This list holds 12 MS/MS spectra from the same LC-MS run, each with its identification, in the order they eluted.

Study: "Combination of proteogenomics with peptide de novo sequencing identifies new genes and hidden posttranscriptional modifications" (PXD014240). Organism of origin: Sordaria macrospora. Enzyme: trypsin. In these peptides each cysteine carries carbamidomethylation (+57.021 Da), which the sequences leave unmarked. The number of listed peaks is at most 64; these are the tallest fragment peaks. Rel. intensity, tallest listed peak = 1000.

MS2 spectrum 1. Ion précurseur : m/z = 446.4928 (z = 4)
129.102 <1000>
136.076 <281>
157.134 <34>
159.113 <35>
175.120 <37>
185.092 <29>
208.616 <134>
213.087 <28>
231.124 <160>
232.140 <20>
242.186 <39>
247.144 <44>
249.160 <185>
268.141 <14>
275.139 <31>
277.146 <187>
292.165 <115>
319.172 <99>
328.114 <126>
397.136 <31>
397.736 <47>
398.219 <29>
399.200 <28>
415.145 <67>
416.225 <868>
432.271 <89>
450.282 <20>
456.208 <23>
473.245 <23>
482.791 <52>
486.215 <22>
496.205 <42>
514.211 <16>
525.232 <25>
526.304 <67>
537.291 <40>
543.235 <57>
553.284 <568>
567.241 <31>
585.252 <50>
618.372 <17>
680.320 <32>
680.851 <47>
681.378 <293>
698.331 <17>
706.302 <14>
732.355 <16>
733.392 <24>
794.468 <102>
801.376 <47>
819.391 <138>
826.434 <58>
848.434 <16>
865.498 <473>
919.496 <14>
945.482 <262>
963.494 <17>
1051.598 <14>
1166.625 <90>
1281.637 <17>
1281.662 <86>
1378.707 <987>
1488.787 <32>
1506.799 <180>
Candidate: LYKPDDSVALKHPSGR, probability 99%
Molecular formula: C79H127N23O24
From protein: Pyrimidine-specific carbamoyl phosphate synthase-aspartate carbamoyl transferase (SMACR_00930, A0A8S8ZWV7)
Observed mass: 1781.942 Da
Residues whose order the peaks leave open: L1-Y2
Ions assigned:
y1	175.120
y2	232.140
y3	319.172
y4	416.225
y4^2+	208.616
y5	553.284
y5^2+	277.146
y6	681.378
y7	794.468
y7^2+	397.736
y8	865.498
y9^2+	482.791
y10	1051.598
y10^2+	526.304
y11	1166.625
y12	1281.662
y13	1378.707
y14	1506.799
b6	732.355
b7	819.391
y4-H2O	398.219
y4-NH3	399.200
y5-H2O^2+	268.141
y13-H2O^2+	680.851
y14-H2O	1488.787
y15-H2O^2+	826.434
b7-H2O	801.376
a2	249.160
int. PS	185.092
int. PD	213.087
int. LK	242.186
int. YK	292.165
int. PDD	328.114
int. PDDS	415.145
int. ALKH	450.282
int. KPDD	456.208
int. PDDSV	514.211
int. PDDSVA	585.252
Imm-Y	136.076

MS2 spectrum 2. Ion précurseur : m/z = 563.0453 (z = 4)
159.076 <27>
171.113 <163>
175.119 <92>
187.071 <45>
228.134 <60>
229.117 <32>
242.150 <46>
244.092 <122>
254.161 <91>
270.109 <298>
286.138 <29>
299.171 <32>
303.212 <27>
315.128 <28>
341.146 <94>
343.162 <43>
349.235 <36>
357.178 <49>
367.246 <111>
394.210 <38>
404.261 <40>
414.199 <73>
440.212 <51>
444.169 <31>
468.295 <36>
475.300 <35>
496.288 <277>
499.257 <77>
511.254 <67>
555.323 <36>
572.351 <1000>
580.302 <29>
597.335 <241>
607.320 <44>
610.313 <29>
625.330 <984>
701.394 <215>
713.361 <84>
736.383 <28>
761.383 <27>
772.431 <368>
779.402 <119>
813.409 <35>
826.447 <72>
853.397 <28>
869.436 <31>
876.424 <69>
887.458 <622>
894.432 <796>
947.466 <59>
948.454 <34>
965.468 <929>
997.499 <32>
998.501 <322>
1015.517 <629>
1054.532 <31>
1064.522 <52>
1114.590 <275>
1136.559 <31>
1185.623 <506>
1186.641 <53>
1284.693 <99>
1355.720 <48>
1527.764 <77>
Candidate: RPIEEPGDAVAVQDAEPATKR, probability 99%
Molecular formula: C95H157N29O34
From protein: tRNA-dihydrouridine(47) synthase [NAD(P)(+)] (SMACR_05742, A0A8S8ZJN4)
Observed mass: 2248.152 Da
Residues whose order the peaks leave open: R1-P2
Ions assigned:
y1	175.119
y2	303.212
y3	404.261
y4	475.300
y5	572.351
y6	701.394
y7	772.431
y8	887.458
y9	1015.517
y10	1114.590
y11	1185.623
y12	1284.693
y13	1355.720
y15	1527.764
y19^2+	998.501
b2	254.161
b3	367.246
b4	496.288
b5	625.330
b7	779.402
b8	894.432
b9	965.468
y5-NH3	555.323
y9-H2O	997.499
y9-H2O^2+	499.257
b3-H2O	349.235
b5-H2O	607.320
b8-H2O	876.424
b9-H2O	947.466
a4	468.295
a5	597.335
int. DA-CO	159.076
int. AV	171.113
int. DA	187.071
int. VQ	228.134
int. AVA	242.150
int. QD	244.092
int. PGD	270.109
int. DAV	286.138
int. AVQ	299.171
int. QDA	315.128
int. PGDA	341.146
int. VQD	343.162
int. DAVA	357.178
int. AVQD	414.199
int. PGDAV	440.212
int. QDAE	444.169
int. PGDAVA	511.254

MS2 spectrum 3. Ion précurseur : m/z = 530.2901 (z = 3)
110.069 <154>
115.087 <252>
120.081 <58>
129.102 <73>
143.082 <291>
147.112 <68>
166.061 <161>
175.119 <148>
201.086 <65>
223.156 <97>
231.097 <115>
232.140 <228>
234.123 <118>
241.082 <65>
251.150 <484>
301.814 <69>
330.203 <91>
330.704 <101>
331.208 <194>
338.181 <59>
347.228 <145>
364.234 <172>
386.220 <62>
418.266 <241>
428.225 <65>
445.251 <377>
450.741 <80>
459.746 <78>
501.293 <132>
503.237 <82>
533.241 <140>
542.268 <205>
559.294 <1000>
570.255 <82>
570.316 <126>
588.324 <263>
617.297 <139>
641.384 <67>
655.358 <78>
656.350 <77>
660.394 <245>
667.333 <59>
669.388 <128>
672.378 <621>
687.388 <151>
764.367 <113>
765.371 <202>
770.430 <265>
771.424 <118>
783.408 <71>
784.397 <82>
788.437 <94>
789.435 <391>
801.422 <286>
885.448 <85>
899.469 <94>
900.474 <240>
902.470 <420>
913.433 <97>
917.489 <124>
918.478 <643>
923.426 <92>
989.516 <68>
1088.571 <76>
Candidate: IHLHSVTELNNVGR, probability 99%
Molecular formula: C68H113N23O21
From protein: Vacuolar protein sorting/targeting protein 10 (SMACR_04327, A0A8S9A505)
Observed mass: 1587.848 Da
Residues whose order the peaks leave open: I1-H2
Ions assigned:
y1	175.119
y2	232.140
y3	331.208
y4	445.251
y5	559.294
y6	672.378
y7	801.422
y8	902.470
y10	1088.571
b2	251.150
b3	364.234
b4	501.293
b5	588.324
b6	687.388
b7	788.437
b8	917.489
y4-NH3	428.225
y5-NH3	542.268
y6-NH3	655.358
y7-H2O	783.408
y7-NH3	784.397
y8-NH3	885.448
b5-H2O	570.316
b6-H2O	669.388
b7-H2O	770.430
b8-H2O	899.469
a2	223.156
int. TE	231.097
int. LHS	338.181

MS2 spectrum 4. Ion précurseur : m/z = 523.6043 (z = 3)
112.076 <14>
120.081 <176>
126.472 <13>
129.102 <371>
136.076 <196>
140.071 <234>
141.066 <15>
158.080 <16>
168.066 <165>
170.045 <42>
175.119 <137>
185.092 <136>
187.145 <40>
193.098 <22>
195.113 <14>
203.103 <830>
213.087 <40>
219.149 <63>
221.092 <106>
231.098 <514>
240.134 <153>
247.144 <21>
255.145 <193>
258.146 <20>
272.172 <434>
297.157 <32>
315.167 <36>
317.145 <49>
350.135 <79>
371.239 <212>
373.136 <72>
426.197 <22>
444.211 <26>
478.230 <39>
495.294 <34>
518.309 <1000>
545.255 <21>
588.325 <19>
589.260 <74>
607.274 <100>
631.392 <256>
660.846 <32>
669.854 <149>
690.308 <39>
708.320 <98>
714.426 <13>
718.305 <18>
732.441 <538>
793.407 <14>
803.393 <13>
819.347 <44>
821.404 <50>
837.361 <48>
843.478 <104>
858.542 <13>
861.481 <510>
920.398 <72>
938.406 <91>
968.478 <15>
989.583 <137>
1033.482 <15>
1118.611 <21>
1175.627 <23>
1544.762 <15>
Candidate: TEYGEKETIFVPR, probability 99%
Molecular formula: C71H109N17O23
From protein: Protein PBDC1 homolog (SMACR_08614, A0A8S8ZHK7)
Observed mass: 1567.791 Da
Residues whose order the peaks leave open: T1-E2
Ions assigned:
y1	175.119
y2	272.172
y3	371.239
y4	518.309
y5	631.392
y6	732.441
y7	861.481
y8	989.583
y8^2+	495.294
y9	1118.611
y10^2+	588.325
y11^2+	669.854
b2	231.098
b6	708.320
b7	837.361
b8	938.406
y2-NH3	255.145
y6-H2O	714.426
y7-H2O	843.478
y11-H2O^2+	660.846
b2-H2O	213.087
b6-H2O	690.308
b7-H2O	819.347
b8-H2O	920.398
b9-H2O	1033.482
a2	203.103
int. YG-CO	193.098
int. FV-CO	219.149
int. YG	221.092
int. EK-H2O	240.134
int. FV	247.144
int. EK	258.146
int. GEK-H2O	297.157
int. GEK	315.167
int. EYG	350.135
int. GEKE	444.211
int. YGEK	478.230
Imm-F	120.081
Imm-Y	136.076

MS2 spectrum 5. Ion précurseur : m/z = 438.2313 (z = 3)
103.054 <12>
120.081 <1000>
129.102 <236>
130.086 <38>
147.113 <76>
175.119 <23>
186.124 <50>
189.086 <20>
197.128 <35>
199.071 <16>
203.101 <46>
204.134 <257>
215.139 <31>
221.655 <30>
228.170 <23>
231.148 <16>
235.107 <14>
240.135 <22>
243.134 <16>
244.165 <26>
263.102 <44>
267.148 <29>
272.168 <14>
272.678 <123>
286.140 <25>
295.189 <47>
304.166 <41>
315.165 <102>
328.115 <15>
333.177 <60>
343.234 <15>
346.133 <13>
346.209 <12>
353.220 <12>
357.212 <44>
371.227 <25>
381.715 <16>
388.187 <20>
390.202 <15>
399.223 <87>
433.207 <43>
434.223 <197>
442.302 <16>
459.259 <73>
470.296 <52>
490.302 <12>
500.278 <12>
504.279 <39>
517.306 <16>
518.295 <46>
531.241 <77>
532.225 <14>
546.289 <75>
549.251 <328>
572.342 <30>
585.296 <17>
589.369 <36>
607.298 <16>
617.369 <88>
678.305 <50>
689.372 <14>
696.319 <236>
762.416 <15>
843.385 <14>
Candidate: VKEIFFDTEGK, probability 99%
Molecular formula: C61H93N13O19
From protein: Xylosidase/arabinosidase (SMACR_06817, A0A8S8ZLJ4)
Observed mass: 1311.672 Da
Residues whose order the peaks leave open: V1-K2
Ions assigned:
y1	147.113
y2	204.134
y3	333.177
y4	434.223
y5	549.251
y6	696.319
y7	843.385
b2	228.170
b3	357.212
b4	470.296
b5	617.369
y1-H2O	129.102
y1-NH3	130.086
y2-H2O	186.124
y3-H2O	315.165
y5-H2O	531.241
y5-NH3	532.225
y6-H2O	678.305
a4	442.302
a5	589.369
int. EI-CO	215.139
int. FD-CO	235.107
int. EI	243.134
int. FD	263.102
int. KEI-H2O	353.220
int. KEI	371.227
int. EIF	390.202
int. KEIF	518.295
Imm-F	120.081

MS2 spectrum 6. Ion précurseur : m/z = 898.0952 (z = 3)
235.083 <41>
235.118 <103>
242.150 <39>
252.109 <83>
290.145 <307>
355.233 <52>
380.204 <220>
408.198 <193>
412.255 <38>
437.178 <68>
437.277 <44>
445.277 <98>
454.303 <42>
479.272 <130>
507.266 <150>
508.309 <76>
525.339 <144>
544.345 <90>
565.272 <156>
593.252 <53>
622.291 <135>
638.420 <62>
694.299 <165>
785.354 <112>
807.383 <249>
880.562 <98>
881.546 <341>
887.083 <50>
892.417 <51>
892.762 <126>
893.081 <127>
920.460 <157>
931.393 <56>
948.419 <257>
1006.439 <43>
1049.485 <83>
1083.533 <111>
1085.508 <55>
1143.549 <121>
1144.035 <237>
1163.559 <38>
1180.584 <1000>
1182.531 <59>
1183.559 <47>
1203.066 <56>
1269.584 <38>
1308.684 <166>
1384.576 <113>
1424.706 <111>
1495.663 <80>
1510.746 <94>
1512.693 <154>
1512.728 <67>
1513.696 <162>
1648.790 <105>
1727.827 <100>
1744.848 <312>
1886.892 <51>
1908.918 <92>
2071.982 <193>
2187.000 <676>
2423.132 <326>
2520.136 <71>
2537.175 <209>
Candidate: GVNHVDYYPHSDKPYLLTTSDDR, probability 99%
Molecular formula: C119H174N32O40
From protein: Coatomer subunit beta' (SMACR_03013, A0A8S8ZFS9)
Observed mass: 2691.264 Da
Residues whose order the peaks leave open: G1-H4, P9-H10, S11-D12, T19-D21, D22-R23
Ions assigned:
y2	290.145
y5	593.252
y6	694.299
y7	807.383
y8	920.460
y9	1083.533
y10	1180.584
y11	1308.684
y13	1510.746
y15	1744.848
b4	408.198
b5	507.266
b6	622.291
b7	785.354
b8	948.419
b10	1182.531
b12	1384.576
b13	1512.693
y10-NH3	1163.559
y15-NH3	1727.827
y20-NH3^2+	1203.066
b8-NH3	931.393
b13-NH3	1495.663
a4	380.204
a5	479.272
precursor-NH3^3+	892.417
int. PH	235.118
int. NH	252.109
int. PHSD	437.178
int. PHSDK	565.272
b13 iso1	1513.696

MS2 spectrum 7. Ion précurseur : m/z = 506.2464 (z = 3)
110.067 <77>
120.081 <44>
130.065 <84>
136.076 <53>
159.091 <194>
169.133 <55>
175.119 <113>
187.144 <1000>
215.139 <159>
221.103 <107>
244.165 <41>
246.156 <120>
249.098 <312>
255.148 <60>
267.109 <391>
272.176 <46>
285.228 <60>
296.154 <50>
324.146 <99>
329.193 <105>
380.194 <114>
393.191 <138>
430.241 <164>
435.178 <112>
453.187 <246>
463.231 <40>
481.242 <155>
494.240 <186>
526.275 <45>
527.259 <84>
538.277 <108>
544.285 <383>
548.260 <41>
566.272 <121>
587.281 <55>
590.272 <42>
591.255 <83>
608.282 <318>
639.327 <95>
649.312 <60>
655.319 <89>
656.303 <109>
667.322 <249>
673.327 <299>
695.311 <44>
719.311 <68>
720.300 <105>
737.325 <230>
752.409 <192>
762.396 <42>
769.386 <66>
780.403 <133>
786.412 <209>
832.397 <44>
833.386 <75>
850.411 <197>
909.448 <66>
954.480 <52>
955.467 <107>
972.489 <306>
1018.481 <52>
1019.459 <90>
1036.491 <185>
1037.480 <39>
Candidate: TLEHWLENTM(ox)AR, probability 99%
Molecular formula: C65H101N19O21S
From protein: Uncharacterized protein (SMACR_04504, A0A8S9A058)
Observed mass: 1515.717 Da
Residues whose order the peaks leave open: T1-L2
Ions assigned:
y1	175.119
y2	246.156
y3	393.191
y4	494.240
y5	608.282
y6	737.325
y7	850.411
y8	1036.491
y9^2+	587.281
b2	215.139
b4	481.242
b5	667.322
b6	780.403
b7	909.448
y3-CH4SO	329.193
y4-CH4SO	430.241
y5-CH4SO	544.285
y5-H2O	590.272
y5-NH3	591.255
y6-CH4SO	673.327
y6-H2O	719.311
y6-NH3	720.300
y7-CH4SO	786.412
y7-H2O	832.397
y7-NH3	833.386
y8-CH4SO	972.489
y8-H2O	1018.481
y8-NH3	1019.459
b4-H2O	463.231
b5-H2O	649.312
b6-H2O	762.396
a2	187.144
a5	639.327
a6	752.409
int. EH-H2O	249.098
int. EH	267.109
int. HW	324.146
int. LEH	380.194
int. EHW-H2O	435.178
int. EHW	453.187
int. LEHW	566.272
Imm-W	159.091

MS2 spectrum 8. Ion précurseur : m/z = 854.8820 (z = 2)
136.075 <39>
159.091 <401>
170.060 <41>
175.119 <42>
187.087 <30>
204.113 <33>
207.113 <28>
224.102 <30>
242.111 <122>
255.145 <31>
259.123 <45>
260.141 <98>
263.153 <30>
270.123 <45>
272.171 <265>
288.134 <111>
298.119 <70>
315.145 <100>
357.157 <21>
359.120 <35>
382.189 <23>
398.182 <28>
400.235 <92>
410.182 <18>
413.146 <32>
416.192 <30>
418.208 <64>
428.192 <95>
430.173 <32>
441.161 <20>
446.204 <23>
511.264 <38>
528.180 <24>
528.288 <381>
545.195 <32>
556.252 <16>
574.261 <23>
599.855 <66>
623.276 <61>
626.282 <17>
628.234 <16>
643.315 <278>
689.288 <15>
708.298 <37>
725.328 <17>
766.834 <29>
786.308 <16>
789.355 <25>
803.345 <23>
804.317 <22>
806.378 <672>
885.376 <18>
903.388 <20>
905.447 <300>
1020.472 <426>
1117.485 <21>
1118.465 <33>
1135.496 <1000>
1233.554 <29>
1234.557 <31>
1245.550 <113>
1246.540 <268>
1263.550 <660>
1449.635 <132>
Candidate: ASTWQDDVYDQQPR, probability 99%
Molecular formula: C73H105N21O27
From protein: SH3 domain-containing protein (SMACR_06315, A0A8S9A014)
Observed mass: 1707.749 Da
Residues whose order the peaks leave open: A1-T3
Ions assigned:
y1	175.119
y2	272.171
y4	528.288
y5	643.315
y6	806.378
y7	905.447
y8	1020.472
y9	1135.496
y10	1263.550
y11	1449.635
y11^2+	725.328
b4	446.204
b5	574.261
b6	689.288
b7	804.317
b8	903.388
y2-NH3	255.145
y4-NH3	511.264
y5-NH3	626.282
y6-NH3	789.355
y9-H2O	1117.485
y9-NH3	1118.465
y10-H2O	1245.550
y10-NH3	1246.540
y10-H2O^2+	623.276
y12-H2O^2+	766.834
b3-H2O	242.111
b4-H2O	428.192
b5-H2O	556.252
b7-H2O	786.308
b8-H2O	885.376
a4	418.208
int. TW-CO	260.141
int. TW-H2O	270.123
int. TW	288.134
int. WQ	315.145
int. QDD	359.120
int. TWQ-H2O	398.182
int. TWQ	416.192
int. WQD	430.173
int. WQDD	545.195
Imm-Y	136.075
Imm-W	159.091

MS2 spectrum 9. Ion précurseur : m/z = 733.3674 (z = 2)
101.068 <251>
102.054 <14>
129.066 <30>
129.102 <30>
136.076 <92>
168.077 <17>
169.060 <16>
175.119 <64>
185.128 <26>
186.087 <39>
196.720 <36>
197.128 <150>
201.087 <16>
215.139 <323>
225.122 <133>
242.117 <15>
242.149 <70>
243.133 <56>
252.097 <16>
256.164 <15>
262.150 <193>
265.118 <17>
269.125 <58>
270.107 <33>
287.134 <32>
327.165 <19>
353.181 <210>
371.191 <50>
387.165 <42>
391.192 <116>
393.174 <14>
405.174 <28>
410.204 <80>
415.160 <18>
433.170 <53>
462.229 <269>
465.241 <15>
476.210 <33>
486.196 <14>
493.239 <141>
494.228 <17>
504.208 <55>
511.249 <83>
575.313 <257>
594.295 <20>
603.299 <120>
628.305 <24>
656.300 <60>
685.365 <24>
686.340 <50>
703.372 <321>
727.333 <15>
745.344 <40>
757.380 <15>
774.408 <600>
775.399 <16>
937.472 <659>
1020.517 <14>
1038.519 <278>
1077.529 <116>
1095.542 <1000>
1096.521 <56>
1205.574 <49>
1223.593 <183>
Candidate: ELQGTYAQLAESR, probability 99%
Molecular formula: C62H100N18O23
From protein: PUM-HD domain-containing protein (SMACR_04244, A0A8S8ZU81)
Observed mass: 1464.720 Da
Residues whose order the peaks leave open: E1-L2
Ions assigned:
y1	175.119
y2	262.150
y3	391.192
y4	462.229
y5	575.313
y6	703.372
y7	774.408
y8	937.472
y9	1038.519
y10	1095.542
y11	1223.593
b2	243.133
b3	371.191
y6-H2O	685.365
y6-NH3	686.340
y7-NH3	757.380
y9-H2O	1020.517
y10-H2O	1077.529
y11-H2O^2+	603.299
b2-H2O	225.122
b3-H2O	353.181
b4-H2O	410.204
b5-H2O	511.249
b7-H2O	745.344
a1	102.054
a2	215.139
int. LA	185.128
int. QG	186.087
int. AE	201.087
int. LQ	242.149
int. TY	265.118
int. QGT-H2O	269.125
int. QGT	287.134
int. GTYA	393.174
Imm-Y	136.076

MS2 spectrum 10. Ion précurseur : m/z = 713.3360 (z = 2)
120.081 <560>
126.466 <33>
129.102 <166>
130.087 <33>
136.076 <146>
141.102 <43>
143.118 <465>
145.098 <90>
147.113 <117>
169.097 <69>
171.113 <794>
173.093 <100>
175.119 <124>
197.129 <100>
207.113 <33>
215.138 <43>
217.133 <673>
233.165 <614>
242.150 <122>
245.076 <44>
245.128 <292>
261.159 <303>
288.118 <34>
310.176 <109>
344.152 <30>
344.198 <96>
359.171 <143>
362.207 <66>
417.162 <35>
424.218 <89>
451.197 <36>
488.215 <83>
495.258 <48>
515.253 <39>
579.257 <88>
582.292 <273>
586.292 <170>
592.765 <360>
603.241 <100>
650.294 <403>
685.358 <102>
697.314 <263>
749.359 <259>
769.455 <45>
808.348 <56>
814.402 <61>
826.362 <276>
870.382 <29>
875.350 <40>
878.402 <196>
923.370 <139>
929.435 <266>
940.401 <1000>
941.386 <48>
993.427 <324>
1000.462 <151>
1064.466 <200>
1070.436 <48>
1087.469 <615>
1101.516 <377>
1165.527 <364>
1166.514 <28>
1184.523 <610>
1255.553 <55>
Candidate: FLTADEVAQM(ox)ER, probability 99%
Molecular formula: C60H96N16O22S
From protein: Transcriptional activator HAP2 (SMACR_00418, A0A8S8ZPG5)
Observed mass: 1424.657 Da
Residues whose order the peaks leave open: F1-L2, M10-E11
Ions assigned:
y1	175.119
y3	451.197
y4	579.257
y5	650.294
y6	749.359
y7	878.402
y8	993.427
y9	1064.466
b2	261.159
b3	362.207
y4-CH4SO	515.253
y5-CH4SO	586.292
y6-CH4SO	685.358
y7-CH4SO	814.402
y8-CH4SO	929.435
y8-H2O^2+	488.215
y9-CH4SO	1000.462
y10-CH4SO	1101.516
b3-H2O	344.198
a2	233.165
int. TAD	288.118
int. TADE	417.162
Imm-F	120.081

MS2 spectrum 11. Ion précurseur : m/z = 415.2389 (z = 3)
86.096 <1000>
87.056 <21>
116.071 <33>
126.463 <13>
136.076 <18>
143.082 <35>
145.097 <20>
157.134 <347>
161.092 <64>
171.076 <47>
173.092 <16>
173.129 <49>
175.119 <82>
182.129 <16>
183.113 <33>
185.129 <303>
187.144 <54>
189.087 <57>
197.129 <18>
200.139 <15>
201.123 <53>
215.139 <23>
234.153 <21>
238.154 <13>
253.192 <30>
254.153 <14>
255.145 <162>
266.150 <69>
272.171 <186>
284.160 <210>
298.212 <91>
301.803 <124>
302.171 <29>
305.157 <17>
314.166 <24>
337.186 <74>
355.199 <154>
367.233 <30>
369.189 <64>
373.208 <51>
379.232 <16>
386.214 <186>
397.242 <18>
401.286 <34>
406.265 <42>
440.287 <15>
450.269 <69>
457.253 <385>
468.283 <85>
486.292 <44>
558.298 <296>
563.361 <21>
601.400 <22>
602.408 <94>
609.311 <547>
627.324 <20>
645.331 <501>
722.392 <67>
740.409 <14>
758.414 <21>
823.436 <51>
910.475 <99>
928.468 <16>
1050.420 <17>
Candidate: LALSTLSTANPR, probability 99%
Molecular formula: C53H94N16O18
From protein: Cysteine proteinase 1, mitochondrial (SMACR_01602, A0A8S9A574)
Observed mass: 1242.695 Da
Residues whose order the peaks leave open: L1-A2, S4-T5
Ions assigned:
y1	175.119
y2	272.171
y3	386.214
y4	457.253
y5	558.298
y6	645.331
y7	758.414
b2	185.129
b3	298.212
b5	486.292
y2-NH3	255.145
y3-NH3	369.189
y6-H2O	627.324
y6-H2O^2+	314.166
y7-H2O	740.409
b4-H2O	367.233
b5-H2O	468.283
a2	157.134
int. TA-CO	145.097
int. ST-CO	161.092
int. ST-H2O	171.076
int. TA	173.092
int. LS-CO	173.129
int. LS-H2O	183.113
int. TL-CO	187.144
int. ST	189.087
int. TL-H2O	197.129
int. LS	201.123
int. TL	215.139
int. LST-H2O	284.160
int. LST	302.171
int. ALST	373.208
Imm-L/I	86.096
Imm-N	87.056

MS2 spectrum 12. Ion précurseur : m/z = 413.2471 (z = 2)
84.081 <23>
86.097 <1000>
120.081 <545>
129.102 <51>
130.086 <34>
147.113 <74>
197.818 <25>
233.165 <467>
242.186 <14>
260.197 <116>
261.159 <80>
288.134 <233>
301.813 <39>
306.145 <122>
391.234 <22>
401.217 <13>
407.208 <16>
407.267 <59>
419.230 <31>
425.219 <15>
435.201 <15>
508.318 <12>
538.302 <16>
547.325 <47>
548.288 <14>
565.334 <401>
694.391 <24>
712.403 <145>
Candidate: LFGTFLK, probability 99%
Molecular formula: C42H64N8O9
From protein: Glutamate--cysteine ligase (SMACR_03225, A0A8S8ZUE6)
Observed mass: 824.480 Da
Residues whose order the peaks leave open: none
Ions assigned:
y1	147.113
y2	260.197
y3	407.267
y4	508.318
y5	565.334
y6	712.403
b2	261.159
b4	419.230
y1-H2O	129.102
y1-NH3	130.086
y2-H2O	242.186
y5-H2O	547.325
y6-H2O	694.391
b4-H2O	401.217
b5-H2O	548.288
a2	233.165
a4	391.234
int. FGT-H2O	288.134
int. FGT	306.145
Imm-K-NH3	84.081
Imm-L/I	86.097
Imm-F	120.081